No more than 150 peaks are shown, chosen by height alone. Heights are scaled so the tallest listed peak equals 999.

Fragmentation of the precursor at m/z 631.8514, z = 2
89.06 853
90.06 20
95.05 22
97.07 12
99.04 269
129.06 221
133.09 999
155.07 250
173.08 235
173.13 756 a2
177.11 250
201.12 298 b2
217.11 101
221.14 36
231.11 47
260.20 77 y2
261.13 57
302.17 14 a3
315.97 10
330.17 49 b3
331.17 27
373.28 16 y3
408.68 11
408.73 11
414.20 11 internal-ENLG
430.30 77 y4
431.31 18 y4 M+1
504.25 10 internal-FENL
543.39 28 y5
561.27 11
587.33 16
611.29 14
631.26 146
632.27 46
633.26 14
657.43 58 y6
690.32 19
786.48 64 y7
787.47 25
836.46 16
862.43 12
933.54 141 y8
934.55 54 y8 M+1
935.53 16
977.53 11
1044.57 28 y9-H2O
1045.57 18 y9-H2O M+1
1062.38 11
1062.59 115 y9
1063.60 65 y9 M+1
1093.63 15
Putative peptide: SLEFENLGILK
Confidence in the match: 99%
Runners-up: -
Formula: C58H95N13O18 | Theoretical neutral mass: 1261.6918 Da | Mass error: -2.8 ppm | Intensity explained: 33% | Source protein: GPI-anchored micronemal antigen (PF3D7_0828800, Q8IBB9) | Protein positions: 247-257 | Taxon: Plasmodium falciparum | Precursor neutral mass: 1261.688 Da | Residues whose order the peaks leave open: S1-L2, L10-K11

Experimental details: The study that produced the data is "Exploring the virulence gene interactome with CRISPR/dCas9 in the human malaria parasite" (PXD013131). Sample: Plasmodium falciparum 3D7. Conditions of this sample: strain: 3D7. Digestion: trypsin. Measured on Q Exactive HF-X (HCD).